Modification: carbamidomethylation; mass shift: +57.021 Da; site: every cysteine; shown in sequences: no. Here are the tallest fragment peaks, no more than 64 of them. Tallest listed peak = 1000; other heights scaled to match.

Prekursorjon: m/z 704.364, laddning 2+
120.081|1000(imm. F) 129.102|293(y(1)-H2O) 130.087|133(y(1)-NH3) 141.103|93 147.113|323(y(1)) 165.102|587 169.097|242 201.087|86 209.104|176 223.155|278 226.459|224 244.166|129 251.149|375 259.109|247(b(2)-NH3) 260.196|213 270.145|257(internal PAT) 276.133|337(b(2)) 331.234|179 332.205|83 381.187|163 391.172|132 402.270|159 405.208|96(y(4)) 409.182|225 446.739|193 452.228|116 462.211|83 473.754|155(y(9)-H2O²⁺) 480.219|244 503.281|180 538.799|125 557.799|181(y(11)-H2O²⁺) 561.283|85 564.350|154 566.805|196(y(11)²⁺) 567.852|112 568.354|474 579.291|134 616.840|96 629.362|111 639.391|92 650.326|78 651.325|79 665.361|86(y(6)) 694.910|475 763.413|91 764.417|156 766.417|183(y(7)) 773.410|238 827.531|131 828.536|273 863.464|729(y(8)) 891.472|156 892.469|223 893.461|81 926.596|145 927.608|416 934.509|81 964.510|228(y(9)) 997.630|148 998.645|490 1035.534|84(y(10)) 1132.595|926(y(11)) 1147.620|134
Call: FQPATPTFLNSGK [99%]
Modified residues: none
Matched intensity: 38%
Cleavages seen: 8 of 12
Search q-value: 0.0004
Further peaks fit a co-eluting peptide: EAAHAVALQIAALK (2+, m/z 703.41): 201.09 b(2) | 260.20 y(2) | 331.23 y(3) | 402.27 y(4) | 409.18 b(4) | 480.22 b(5) | 579.29 b(6) | 650.33 b(7) | 763.41 b(8) | 827.53 y(8) | 891.47 b(9) | 926.60 y(9)

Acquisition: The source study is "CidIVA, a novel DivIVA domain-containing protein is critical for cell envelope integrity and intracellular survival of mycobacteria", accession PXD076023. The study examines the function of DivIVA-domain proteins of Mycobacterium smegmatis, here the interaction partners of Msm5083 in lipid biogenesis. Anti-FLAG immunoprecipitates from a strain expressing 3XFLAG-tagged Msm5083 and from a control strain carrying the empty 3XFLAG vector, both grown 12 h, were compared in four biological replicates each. Sample conditions: organism: Mycobacterium smegmatis; material: cell lysate immunoprecipitate; treatment: anti-FLAG pull-down; time: 12 h growth. Digestion protease: trypsin. Recorded with HCD fragmentation (instrument: orbitrap).